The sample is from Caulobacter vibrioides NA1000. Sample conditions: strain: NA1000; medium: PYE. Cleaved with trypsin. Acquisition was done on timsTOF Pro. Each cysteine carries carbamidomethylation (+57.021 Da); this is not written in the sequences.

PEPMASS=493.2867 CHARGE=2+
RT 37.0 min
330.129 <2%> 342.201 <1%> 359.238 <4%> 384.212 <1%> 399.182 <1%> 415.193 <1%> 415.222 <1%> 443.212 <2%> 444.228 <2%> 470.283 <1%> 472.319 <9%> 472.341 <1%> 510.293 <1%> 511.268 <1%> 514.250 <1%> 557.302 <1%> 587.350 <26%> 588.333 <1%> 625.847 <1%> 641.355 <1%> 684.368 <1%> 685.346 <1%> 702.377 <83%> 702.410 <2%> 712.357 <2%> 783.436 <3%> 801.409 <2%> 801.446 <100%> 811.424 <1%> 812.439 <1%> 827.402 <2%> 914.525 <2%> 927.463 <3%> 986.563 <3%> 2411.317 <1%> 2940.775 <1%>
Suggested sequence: ALVDDLIAR (confidence 0.99)
Chemical formula: C43H76N12O14 | Intensity explained: 87% | Bond coverage: 6 of 8 | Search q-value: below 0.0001
Peak assignments:
330.129 → int. VDD
342.201 → int. DLI
359.238 → y3
443.212 → int. LVDD
472.319 → y4
514.250 → b5
587.350 → y5
684.368 → y6-H2O
685.346 → y6-NH3
702.377 → y6
783.436 → y7-H2O
801.446 → y7
914.525 → y8